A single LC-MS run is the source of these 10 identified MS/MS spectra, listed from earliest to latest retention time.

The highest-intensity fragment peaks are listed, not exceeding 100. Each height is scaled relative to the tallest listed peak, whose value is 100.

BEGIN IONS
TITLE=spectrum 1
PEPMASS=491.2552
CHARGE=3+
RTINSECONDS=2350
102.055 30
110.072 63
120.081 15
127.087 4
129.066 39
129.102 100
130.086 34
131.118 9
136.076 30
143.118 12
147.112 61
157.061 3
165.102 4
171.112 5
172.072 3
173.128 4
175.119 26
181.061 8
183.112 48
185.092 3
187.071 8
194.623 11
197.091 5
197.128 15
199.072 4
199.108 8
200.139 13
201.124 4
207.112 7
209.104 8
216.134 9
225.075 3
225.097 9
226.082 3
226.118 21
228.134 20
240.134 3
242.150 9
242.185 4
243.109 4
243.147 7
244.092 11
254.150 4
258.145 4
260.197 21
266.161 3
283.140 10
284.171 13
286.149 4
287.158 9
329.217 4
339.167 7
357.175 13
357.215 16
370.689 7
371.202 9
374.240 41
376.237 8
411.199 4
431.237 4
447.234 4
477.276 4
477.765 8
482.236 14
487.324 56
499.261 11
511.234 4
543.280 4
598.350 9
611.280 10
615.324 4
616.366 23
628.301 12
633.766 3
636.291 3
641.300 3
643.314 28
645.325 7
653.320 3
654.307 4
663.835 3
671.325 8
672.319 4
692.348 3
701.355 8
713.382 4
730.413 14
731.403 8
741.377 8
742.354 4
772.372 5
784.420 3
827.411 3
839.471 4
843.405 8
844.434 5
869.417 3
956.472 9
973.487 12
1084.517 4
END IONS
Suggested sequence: AGNKQENNEINIK (0.99)
From protein: Bud site selection protein 4 (BUD4, P47136)
Peak labels:
| m/z | ion |
|---|---|
| 147.112 | y_1 |
| 260.197 | y_2 |
| 374.240 | y_3 |
| 487.324 | y_4 |
| 616.366 | y_5 |
| 730.413 | y_6 |
| 973.487 | y_8 |
| 615.324 | y_10^2 |
| 129.066 | b_2 |
| 243.109 | b_3 |
| 371.202 | b_4 |
| 499.261 | b_5 |
| 628.301 | b_6 |
| 742.354 | b_7 |
| 129.102 | y_1-H2O |
| 130.086 | y_1-NH3 |
| 242.185 | y_2-H2O |
| 357.215 | y_3-NH3 |
| 598.350 | y_5-H2O |
| 713.382 | y_6-NH3 |
| 956.472 | y_8-NH3 |
| 1084.517 | y_9-NH3 |
| 663.835 | y_11-NH3^2 |
| 692.348 | y_12-NH3^2 |
| 225.097 | b_3-H2O |
| 226.082 | b_3-NH3 |
| 482.236 | b_5-NH3 |
| 611.280 | b_6-NH3 |
| 339.167 | internal-NEI-H2O |
| 357.175 | internal-NEI |
| 102.055 | E immonium |

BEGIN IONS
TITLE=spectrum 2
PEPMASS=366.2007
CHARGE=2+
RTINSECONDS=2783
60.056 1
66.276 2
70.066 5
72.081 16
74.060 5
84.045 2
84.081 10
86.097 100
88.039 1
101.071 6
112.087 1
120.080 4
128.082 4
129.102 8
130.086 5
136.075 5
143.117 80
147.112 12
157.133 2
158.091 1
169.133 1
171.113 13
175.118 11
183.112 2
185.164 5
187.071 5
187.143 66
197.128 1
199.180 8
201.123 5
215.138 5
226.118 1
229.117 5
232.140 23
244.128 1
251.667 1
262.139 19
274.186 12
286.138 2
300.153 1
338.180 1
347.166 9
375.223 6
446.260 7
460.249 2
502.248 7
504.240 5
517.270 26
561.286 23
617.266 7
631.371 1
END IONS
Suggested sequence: GLDAIDK (0.99)
Peak labels:
| m/z | ion |
|---|---|
| 147.112 | y_1 |
| 262.139 | y_2 |
| 375.223 | y_3 |
| 446.260 | y_4 |
| 561.286 | y_5 |
| 171.113 | b_2 |
| 286.138 | b_3 |
| 129.102 | y_1-H2O |
| 130.086 | y_1-NH3 |
| 244.128 | y_2-H2O |
| 143.117 | a_2 |
| 187.071 | internal-DA |
| 201.123 | internal-LD-CO |
| 229.117 | internal-LD |
| 300.153 | internal-LDA |
| 84.081 | K-NH3 immonium |
| 86.097 | L/I immonium |
| 88.039 | D immonium |

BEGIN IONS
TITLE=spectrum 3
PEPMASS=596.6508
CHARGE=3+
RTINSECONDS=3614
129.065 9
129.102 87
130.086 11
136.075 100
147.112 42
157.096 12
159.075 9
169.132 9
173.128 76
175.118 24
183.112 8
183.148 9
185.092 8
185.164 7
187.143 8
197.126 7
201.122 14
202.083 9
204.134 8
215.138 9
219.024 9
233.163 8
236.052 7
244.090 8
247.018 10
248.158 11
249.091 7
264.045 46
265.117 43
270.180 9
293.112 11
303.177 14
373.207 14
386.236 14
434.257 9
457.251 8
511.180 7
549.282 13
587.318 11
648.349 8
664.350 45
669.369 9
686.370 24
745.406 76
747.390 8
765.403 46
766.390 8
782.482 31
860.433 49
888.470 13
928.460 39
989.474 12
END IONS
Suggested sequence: KKVESNIEDPVDSSIK (0.99)
From protein: rRNA biogenesis protein RRP5 (RRP5, Q05022)
Peak labels:
| m/z | ion |
|---|---|
| 147.112 | y_1 |
| 434.257 | y_4 |
| 549.282 | y_5 |
| 648.349 | y_6 |
| 745.406 | y_7 |
| 373.207 | y_7^2 |
| 860.433 | y_8 |
| 989.474 | y_9 |
| 129.102 | b_2^2 |
| 686.370 | b_6 |
| 130.086 | y_1-NH3 |

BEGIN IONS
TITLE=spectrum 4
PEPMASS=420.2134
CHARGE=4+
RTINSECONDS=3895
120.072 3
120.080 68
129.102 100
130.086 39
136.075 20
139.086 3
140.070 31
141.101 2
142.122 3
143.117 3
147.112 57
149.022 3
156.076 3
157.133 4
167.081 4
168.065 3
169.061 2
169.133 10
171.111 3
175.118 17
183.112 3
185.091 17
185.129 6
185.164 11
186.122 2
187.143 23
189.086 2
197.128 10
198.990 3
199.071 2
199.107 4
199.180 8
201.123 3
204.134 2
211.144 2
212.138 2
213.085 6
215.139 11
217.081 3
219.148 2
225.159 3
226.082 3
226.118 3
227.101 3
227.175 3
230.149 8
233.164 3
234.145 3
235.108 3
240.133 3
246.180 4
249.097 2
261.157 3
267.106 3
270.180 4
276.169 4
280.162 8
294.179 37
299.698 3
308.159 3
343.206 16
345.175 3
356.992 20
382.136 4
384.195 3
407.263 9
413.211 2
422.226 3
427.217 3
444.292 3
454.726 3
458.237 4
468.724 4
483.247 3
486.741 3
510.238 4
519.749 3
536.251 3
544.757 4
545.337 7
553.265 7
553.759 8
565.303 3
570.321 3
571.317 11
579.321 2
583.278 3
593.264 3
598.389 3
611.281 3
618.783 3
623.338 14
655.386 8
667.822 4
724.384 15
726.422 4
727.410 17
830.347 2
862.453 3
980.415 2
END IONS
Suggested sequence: ETLTKDEHTSELFK (0.99)
From protein: Ribosome biogenesis protein UTP30 (UTP30, P36144)
Peak labels:
| m/z | ion |
|---|---|
| 147.112 | y_1 |
| 294.179 | y_2 |
| 407.263 | y_3 |
| 204.134 | y_3^2 |
| 623.338 | y_5 |
| 724.384 | y_6 |
| 553.265 | y_9^2 |
| 667.822 | y_11^2 |
| 483.247 | y_12^3 |
| 129.102 | y_1-H2O |
| 130.086 | y_1-NH3 |
| 276.169 | y_2-H2O |
| 422.226 | y_7-H2O^2 |
| 486.741 | y_8-H2O^2 |
| 213.085 | b_2-H2O |
| 427.217 | b_4-H2O |
| 468.724 | b_8-H2O^2 |
| 345.175 | internal-TKD |
| 382.136 | internal-DEH |
| 120.080 | F immonium |

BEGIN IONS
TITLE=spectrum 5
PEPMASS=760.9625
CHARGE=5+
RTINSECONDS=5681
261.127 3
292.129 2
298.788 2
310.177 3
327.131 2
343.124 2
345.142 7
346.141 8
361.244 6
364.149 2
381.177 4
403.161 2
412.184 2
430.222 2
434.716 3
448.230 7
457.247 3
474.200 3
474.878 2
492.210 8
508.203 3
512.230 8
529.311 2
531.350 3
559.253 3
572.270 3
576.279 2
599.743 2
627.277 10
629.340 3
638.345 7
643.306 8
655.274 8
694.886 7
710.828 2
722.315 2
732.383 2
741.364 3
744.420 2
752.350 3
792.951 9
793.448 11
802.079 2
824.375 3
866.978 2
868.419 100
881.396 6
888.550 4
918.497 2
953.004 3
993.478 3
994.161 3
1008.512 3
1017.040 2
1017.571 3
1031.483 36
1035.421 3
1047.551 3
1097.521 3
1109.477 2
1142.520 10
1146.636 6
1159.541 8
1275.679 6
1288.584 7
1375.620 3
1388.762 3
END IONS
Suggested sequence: M[+15.9949]LNHPSQGSDDAQDEKQGDFPVIEEEKTQAVTLK (0.90)
From protein: Peptide transporter PTR2 (PTR2, P32901)
Peak labels:
| m/z | ion |
|---|---|
| 361.244 | y_3 |
| 531.350 | y_5 |
| 888.550 | y_8 |
| 1146.636 | y_10 |
| 1275.679 | y_11 |
| 638.345 | y_11^2 |
| 1388.762 | y_12 |
| 694.886 | y_12^2 |
| 744.420 | y_13^2 |
| 792.951 | y_14^2 |
| 802.079 | y_21^3 |
| 261.127 | b_2 |
| 512.230 | b_4 |
| 824.375 | b_7 |
| 881.396 | b_8 |
| 599.743 | b_11^2 |
| 1035.421 | b_19^2 |
| 629.340 | y_11-H2O^2 |
| 448.230 | b_4-CH4SO |
| 793.448 | y_14^2 M+1 |

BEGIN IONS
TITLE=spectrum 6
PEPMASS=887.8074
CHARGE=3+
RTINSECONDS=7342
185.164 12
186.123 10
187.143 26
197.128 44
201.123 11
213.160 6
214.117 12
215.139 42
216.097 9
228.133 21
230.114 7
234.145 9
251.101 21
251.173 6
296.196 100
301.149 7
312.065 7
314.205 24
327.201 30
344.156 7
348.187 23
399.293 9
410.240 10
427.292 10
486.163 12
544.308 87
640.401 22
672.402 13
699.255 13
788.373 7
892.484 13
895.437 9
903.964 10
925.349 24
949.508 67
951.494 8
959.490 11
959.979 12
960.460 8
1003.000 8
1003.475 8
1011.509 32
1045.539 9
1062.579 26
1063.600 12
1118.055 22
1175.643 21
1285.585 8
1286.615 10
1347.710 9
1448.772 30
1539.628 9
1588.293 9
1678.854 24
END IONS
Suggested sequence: LTVINVSQQTETGDLLGGYKPVNSK (0.99)
From protein: Midasin (MDN1, Q12019)
Peak labels:
| m/z | ion |
|---|---|
| 234.145 | y_2 |
| 348.187 | y_3 |
| 544.308 | y_5 |
| 672.402 | y_6 |
| 892.484 | y_8 |
| 949.508 | y_9 |
| 1347.710 | y_13 |
| 1448.772 | y_14 |
| 1678.854 | y_16 |
| 903.964 | y_17^2 |
| 1011.509 | y_19^2 |
| 1118.055 | y_21^2 |
| 215.139 | b_2 |
| 314.205 | b_3 |
| 427.292 | b_4 |
| 640.401 | b_6 |
| 1003.000 | y_19-NH3^2 |
| 197.128 | b_2-H2O |
| 296.196 | b_3-H2O |
| 187.143 | a_2 |
| 399.293 | a_4 |
| 185.164 | internal-VI-CO |
| 186.123 | internal-NV-CO |
| 201.123 | internal-TV |
| 213.160 | internal-VI |
| 214.117 | internal-NV |
| 216.097 | internal-SQ |
| 228.133 | internal-IN |
| 230.114 | internal-QT |
| 301.149 | internal-NVS |
| 327.201 | internal-VIN |
| 344.156 | internal-SQQ |

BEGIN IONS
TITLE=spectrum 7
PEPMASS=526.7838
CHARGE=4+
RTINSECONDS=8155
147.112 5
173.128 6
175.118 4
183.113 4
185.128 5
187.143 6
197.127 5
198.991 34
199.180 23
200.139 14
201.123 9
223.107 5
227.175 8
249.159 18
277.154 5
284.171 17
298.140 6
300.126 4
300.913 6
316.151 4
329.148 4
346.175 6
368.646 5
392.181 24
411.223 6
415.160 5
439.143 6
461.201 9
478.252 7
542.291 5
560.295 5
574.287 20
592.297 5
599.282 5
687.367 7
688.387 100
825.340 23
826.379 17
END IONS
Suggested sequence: YIDLSILADGNQIPLGHHK (0.90)
From protein: E3 ubiquitin-protein ligase UBR1 (UBR1, P19812)
Peak labels:
| m/z | ion |
|---|---|
| 147.112 | y_1 |
| 284.171 | y_2 |
| 478.252 | y_4 |
| 688.387 | y_6 |
| 277.154 | b_2 |
| 392.181 | b_3 |
| 592.297 | b_5 |
| 542.291 | y_10-NH3^2 |
| 574.287 | b_5-H2O |
| 687.367 | b_6-H2O |
| 249.159 | a_2 |
| 173.128 | internal-LS-CO |
| 183.113 | internal-LS-H2O |
| 185.128 | internal-LA |
| 199.180 | internal-IL-CO |
| 201.123 | internal-LS |
| 227.175 | internal-IL |
| 298.140 | internal-DLS-H2O |
| 316.151 | internal-DLS |
| 415.160 | internal-DGNQ |

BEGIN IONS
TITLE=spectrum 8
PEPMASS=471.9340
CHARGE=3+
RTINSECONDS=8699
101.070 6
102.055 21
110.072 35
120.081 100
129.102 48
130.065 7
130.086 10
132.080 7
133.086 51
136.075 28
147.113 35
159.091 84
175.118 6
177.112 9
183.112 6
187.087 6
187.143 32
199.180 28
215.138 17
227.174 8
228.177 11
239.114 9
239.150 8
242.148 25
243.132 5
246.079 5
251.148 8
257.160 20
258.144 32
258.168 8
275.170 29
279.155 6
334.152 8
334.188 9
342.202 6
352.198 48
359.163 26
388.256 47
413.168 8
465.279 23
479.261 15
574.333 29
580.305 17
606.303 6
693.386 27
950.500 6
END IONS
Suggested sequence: LTHLLDFWIQK (0.99)
From protein: Anaphase-promoting complex subunit 2 (APC2, Q12440)
Peak labels:
| m/z | ion |
|---|---|
| 147.113 | y_1 |
| 275.170 | y_2 |
| 388.256 | y_3 |
| 574.333 | y_4 |
| 215.138 | b_2 |
| 352.198 | b_3 |
| 465.279 | b_4 |
| 693.386 | b_6 |
| 129.102 | y_1-H2O |
| 130.086 | y_1-NH3 |
| 257.160 | y_2-H2O |
| 258.144 | y_2-NH3 |
| 279.155 | y_4-NH3^2 |
| 334.188 | b_3-H2O |
| 187.143 | a_2 |
| 199.180 | internal-LL-CO |
| 227.174 | internal-LL |
| 239.114 | internal-TH |
| 242.148 | internal-IQ |
| 251.148 | internal-HL |
| 334.152 | internal-FW |
| 342.202 | internal-LLD |
| 479.261 | internal-HLLD |
| 101.070 | Q immonium |
| 110.072 | H immonium |
| 120.081 | F immonium |
| 159.091 | W immonium |

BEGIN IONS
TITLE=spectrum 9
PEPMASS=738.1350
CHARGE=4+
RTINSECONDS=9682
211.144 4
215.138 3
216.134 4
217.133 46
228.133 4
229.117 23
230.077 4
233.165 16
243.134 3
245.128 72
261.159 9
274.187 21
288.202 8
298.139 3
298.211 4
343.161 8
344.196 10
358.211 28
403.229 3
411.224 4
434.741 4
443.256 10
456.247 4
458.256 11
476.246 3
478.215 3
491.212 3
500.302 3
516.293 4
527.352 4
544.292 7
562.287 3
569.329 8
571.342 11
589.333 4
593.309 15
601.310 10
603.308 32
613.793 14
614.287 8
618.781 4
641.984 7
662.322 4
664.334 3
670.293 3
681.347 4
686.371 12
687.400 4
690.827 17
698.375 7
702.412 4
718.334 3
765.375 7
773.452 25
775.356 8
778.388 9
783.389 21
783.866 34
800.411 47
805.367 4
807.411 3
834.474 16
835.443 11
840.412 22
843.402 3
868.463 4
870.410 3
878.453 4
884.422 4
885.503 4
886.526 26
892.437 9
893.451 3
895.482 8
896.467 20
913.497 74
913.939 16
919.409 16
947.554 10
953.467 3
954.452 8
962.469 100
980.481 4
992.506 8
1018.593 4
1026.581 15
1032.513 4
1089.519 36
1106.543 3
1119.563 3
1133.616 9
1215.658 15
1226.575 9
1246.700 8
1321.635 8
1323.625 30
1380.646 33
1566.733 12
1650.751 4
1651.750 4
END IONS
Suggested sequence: SKEILDNILPFLWGPHGLNSDAEEVR (0.99)
From protein: Proteasome component ECM29 (ECM29, P38737)
Peak labels:
| m/z | ion |
|---|---|
| 274.187 | y_2 |
| 403.229 | y_3 |
| 603.308 | y_5 |
| 718.334 | y_6 |
| 805.367 | y_7 |
| 919.409 | y_8 |
| 1089.519 | y_10 |
| 1226.575 | y_11 |
| 613.793 | y_11^2 |
| 1323.625 | y_12 |
| 662.322 | y_12^2 |
| 1380.646 | y_13 |
| 690.827 | y_13^2 |
| 1566.733 | y_14 |
| 783.866 | y_14^2 |
| 840.412 | y_15^2 |
| 913.939 | y_16^2 |
| 962.469 | y_17^2 |
| 641.984 | y_17^3 |
| 216.134 | b_2 |
| 458.256 | b_4 |
| 571.342 | b_5 |
| 686.371 | b_6 |
| 800.411 | b_7 |
| 913.497 | b_8 |
| 1026.581 | b_9 |
| 775.356 | y_14-NH3^2 |
| 953.467 | y_17-H2O^2 |
| 783.389 | b_7-NH3 |
| 895.482 | b_8-H2O |
| 896.467 | b_8-NH3 |
| 885.503 | a_8 |
| 211.144 | internal-LP |
| 215.138 | internal-EI-CO |
| 217.133 | internal-PF-CO |
| 228.133 | internal-NI |
| 229.117 | internal-LD |
| 230.077 | internal-DN |
| 233.165 | internal-FL-CO |
| 243.134 | internal-EI |
| 245.128 | internal-PF |
| 261.159 | internal-FL |
| 343.161 | internal-LDN |
| 358.211 | internal-LPF |
| 456.247 | internal-ILDN |
| 478.215 | internal-WGPH |
| 544.292 | internal-PFLW |
| 601.310 | internal-PFLWG |

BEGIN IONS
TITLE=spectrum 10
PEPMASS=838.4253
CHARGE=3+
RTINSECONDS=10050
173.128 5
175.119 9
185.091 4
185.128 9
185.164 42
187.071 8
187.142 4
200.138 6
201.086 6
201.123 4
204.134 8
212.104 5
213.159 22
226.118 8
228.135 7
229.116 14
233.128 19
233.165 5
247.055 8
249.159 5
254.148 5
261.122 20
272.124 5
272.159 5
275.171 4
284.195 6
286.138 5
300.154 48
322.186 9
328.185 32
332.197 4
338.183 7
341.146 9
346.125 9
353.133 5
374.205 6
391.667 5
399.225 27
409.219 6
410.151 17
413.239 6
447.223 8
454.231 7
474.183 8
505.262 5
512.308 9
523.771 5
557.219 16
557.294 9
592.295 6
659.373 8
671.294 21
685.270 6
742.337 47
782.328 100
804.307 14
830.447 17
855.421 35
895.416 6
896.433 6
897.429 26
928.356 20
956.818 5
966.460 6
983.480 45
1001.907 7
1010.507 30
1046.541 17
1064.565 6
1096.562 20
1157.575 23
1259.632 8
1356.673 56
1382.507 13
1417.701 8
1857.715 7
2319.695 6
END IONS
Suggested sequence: AKELDPENIFPYIQLAC[+45.9877]LAYR (0.99)
From protein: Mitochondrial import receptor subunit TOM70 (TOM70, P07213)
Peak labels:
| m/z | ion |
|---|---|
| 175.119 | y_1 |
| 338.183 | y_2 |
| 409.219 | y_3 |
| 671.294 | y_5 |
| 742.337 | y_6 |
| 855.421 | y_7 |
| 983.480 | y_8 |
| 1096.562 | y_9 |
| 1259.632 | y_10 |
| 1356.673 | y_11 |
| 200.138 | b_2 |
| 557.294 | b_5 |
| 897.429 | b_8 |
| 1010.507 | b_9 |
| 1157.575 | b_10 |
| 1417.701 | b_12 |
| 966.460 | y_8-NH3 |
| 341.146 | internal-PEN |
| 374.205 | internal-PYI |
| 454.231 | internal-PENI |

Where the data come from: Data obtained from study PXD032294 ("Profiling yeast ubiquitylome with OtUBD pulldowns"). Sample source (organism): Saccharomyces cerevisiae. Conditions of this sample: material: whole cell lysate, affinity pulldown eluate; medium: YPD; time: mid-exponential phase. Enzyme used for proteolysis: trypsin. Data were collected on Q Exactive.